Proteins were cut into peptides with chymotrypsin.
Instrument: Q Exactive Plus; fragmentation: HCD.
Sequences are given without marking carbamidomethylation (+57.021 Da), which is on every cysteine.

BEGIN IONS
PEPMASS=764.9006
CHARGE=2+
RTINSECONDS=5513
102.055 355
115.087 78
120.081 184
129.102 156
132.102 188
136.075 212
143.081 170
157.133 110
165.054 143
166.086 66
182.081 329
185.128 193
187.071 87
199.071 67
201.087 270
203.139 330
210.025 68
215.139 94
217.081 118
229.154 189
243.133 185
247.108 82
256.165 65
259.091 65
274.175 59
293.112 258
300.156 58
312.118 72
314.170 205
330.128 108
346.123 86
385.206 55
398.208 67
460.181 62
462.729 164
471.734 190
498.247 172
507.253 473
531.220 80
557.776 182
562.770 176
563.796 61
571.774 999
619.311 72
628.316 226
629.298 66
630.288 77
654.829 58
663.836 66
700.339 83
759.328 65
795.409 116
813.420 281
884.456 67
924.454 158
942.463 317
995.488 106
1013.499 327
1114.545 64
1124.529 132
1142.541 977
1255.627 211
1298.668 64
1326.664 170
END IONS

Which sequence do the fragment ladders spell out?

The precursor, m/z 764.9006 with charge state 2+, has neutral mass 1527.787 Da.

y ions read from the C-terminal end; the starting point is water plus a proton (19.018):
y1 132.102: +113.084 = L/I
y2 203.139: +71.037 = A
y3 274.175: +71.036 = A
Spacing between the final y ion and MH+: 1254.62 = residues not identified by this step

From a start of one proton (1.007), the b ions read from the N-terminal end:
b? 629.298: +628.291 = residues not identified by this step
b? 700.339: +71.041 = A
b? 813.420: +113.081 = L/I
b? 942.463: +129.043 = E
b? 1013.499: +71.036 = A
b? 1142.541: +129.042 = E
b? 1255.627: +113.086 = L/I
b? 1326.664: +71.037 = A
MH+ minus water minus the last b ion: 184.12 = a mass that would fit A + L/I

Reading, N- to C-terminus: [gap 628.291]ALEAELAAL (unresolved stretches are given as masses). Read L as L or I.

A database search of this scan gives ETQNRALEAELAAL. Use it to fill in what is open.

ETQNR weighs 628.293, for the gap of 628.291.
Peptide mass: 1527.789 Da (calculated).

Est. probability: 99%
Interpreted peaks:
mz,ion
102.055,a1
115.087,int. AA-CO
132.102,y1
143.081,int. AA
185.128,y2-H2O
201.087,int. EA
203.139,y2
215.139,int. LE-CO
243.133,int. LE
256.165,y3-H2O
274.175,y3
312.118,int. EAE-H2O
314.170,int. ALE
330.128,int. EAE
385.206,int. ALEA
398.208,b7-H2O++
462.729,b8-H2O++
471.734,b8++
498.247,b9-H2O++
507.253,b9++
562.770,b10-H2O++
571.774,b10++
619.311,b11-H2O++
628.316,b11++
629.298,b5
654.829,b12-H2O++
663.836,b12++
700.339,b6
795.409,b7-H2O
813.420,b7
924.454,b8-H2O
942.463,b8
995.488,b9-H2O
1013.499,b9
1114.545,a10
1124.529,b10-H2O
1142.541,b10
1255.627,b11
1298.668,a12
1326.664,b12